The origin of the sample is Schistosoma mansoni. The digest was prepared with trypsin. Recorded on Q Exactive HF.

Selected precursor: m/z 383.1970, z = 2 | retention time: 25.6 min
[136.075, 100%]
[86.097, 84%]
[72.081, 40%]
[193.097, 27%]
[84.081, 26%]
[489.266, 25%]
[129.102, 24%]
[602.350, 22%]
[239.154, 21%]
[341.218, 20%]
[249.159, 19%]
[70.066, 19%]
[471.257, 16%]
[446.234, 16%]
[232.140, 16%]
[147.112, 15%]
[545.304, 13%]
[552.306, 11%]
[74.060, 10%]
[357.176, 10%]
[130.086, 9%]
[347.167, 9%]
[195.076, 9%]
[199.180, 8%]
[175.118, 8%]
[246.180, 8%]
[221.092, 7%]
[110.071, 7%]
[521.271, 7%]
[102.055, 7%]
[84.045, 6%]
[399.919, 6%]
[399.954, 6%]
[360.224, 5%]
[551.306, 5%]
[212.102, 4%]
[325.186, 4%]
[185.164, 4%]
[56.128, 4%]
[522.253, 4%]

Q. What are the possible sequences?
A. GYVVDGR
P(correct): 0.99

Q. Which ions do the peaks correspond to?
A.
* 72.081 = immonium V
* 136.075 = immonium Y
* 175.118 = y1
* 193.097 = a2
* 221.092 = b2
* 232.140 = y2
* 347.167 = y3
* 446.234 = y4
* 545.304 = y5